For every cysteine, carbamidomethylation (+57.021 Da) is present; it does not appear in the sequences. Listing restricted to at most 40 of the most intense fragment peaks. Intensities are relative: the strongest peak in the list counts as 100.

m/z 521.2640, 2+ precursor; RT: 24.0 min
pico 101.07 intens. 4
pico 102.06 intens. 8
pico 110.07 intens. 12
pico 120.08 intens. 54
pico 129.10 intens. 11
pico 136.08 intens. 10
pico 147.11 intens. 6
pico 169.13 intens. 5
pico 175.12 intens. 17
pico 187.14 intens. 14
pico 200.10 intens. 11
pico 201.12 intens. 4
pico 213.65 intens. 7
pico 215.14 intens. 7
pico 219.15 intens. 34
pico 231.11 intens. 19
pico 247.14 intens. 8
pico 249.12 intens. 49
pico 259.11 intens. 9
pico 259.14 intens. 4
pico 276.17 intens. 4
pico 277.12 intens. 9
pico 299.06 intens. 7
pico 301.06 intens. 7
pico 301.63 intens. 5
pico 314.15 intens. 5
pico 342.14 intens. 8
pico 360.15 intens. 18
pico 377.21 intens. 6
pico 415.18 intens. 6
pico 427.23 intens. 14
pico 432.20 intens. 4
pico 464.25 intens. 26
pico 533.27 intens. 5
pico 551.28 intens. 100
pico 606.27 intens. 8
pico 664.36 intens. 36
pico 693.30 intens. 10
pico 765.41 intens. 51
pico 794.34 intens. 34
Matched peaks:
ion	m/z
a1	102.06
immonium F	120.08
y1	175.12
internal-TL-CO	187.14
internal-LS	201.12
internal-TL	215.14
a2	249.12
b2-H2O	259.11
y2-NH3	259.14
y2	276.17
b2	277.12
b3-H2O	360.15
y3	377.21
y4	464.25
y5-H2O	533.27
y5	551.28
y6	664.36
y7	765.41
First choice: EFTLSSTTR, probability 99%
Mods: none
Elemental formula: C44H72N12O17
Theoretical neutral mass: 1040.5138 Da
Mass error: -0.4 ppm
Matched intensity: 64%
Backbone bonds with an ion: 7 of 8
Protein match: Olfactomedin-like protein 3 isoform X1 (olfml3.S, A0A1L8H6G3)
Location: 212-220
Taxon: Xenopus laevis
Neutral mass: 1040.513 Da
Stretches of unproven order: E1-F2

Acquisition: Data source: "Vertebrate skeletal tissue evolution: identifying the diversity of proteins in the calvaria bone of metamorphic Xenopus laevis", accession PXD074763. The sample under study is from Xenopus laevis. Conditions of this sample: material: calvaria bone (frontoparietal); time: stage NF60 (metamorphic tadpole). For digestion, trypsin was used. Instrument and fragmentation method: Q Exactive HF-X, HCD.